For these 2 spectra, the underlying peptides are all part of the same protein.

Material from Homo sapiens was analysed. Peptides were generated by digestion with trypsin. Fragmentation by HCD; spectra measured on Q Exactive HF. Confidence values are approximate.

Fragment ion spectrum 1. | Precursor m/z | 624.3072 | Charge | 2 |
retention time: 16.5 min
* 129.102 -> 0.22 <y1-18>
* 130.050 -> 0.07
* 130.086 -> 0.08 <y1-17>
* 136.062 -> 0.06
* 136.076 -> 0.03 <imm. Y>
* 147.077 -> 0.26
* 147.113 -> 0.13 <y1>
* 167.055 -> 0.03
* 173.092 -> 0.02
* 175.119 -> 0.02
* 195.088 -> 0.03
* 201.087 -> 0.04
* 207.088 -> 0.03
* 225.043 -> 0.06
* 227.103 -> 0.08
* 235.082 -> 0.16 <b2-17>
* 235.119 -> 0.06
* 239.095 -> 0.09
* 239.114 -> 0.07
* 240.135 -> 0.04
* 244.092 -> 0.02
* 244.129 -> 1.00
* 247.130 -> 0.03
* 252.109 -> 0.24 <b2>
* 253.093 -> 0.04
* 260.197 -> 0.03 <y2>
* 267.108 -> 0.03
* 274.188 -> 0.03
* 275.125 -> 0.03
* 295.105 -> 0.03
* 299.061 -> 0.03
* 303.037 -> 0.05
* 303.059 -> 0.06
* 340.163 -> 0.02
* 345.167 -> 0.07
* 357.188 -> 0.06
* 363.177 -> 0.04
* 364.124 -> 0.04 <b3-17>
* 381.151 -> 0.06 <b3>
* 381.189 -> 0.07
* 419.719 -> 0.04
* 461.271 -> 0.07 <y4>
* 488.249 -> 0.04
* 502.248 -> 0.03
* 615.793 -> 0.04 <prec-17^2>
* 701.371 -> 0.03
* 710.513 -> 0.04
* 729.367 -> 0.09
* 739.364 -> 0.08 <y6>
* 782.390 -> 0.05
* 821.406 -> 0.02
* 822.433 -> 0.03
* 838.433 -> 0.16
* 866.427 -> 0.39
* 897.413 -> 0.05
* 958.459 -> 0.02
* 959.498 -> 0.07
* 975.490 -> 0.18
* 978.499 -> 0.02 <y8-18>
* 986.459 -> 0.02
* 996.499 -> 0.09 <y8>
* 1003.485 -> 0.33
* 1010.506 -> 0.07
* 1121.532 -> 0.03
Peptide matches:
1. NHEKYDNSLK, 0.99

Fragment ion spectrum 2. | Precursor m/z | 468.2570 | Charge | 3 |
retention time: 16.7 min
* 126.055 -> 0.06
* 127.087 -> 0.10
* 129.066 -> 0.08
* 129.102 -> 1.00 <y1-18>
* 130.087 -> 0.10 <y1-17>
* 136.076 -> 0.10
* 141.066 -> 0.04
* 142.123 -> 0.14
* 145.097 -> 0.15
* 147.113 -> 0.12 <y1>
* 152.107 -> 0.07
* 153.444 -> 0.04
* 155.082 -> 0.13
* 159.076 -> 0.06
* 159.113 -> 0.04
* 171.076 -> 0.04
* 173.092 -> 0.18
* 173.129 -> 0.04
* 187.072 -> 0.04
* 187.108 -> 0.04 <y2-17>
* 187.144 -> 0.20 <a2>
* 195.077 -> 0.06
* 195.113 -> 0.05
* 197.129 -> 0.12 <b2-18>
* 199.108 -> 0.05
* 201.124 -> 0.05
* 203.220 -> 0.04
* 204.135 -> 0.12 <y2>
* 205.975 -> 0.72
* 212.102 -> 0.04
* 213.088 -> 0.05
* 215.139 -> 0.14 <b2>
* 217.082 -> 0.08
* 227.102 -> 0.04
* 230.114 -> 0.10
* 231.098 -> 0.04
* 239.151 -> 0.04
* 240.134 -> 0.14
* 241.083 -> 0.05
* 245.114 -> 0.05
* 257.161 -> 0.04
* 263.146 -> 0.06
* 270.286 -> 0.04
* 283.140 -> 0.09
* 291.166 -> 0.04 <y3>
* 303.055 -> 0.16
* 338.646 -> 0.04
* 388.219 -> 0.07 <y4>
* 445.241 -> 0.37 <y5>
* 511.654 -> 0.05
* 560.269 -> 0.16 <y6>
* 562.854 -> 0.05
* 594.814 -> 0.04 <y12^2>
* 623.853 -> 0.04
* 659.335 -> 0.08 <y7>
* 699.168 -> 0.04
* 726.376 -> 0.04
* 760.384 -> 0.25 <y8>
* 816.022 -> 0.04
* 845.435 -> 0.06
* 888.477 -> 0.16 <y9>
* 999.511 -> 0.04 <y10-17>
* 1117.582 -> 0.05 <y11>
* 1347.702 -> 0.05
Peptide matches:
1. ITATQKTVDGPSGK, 0.99

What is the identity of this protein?
Glyceraldehyde-3-phosphate dehydrogenase (GAPDH, P04406).

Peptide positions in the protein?
NHEKYDNSLK (136-145), ITATQKTVDGPSGK (181-194).

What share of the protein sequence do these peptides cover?
The protein has 335 residues and they cover 24 of them (7%).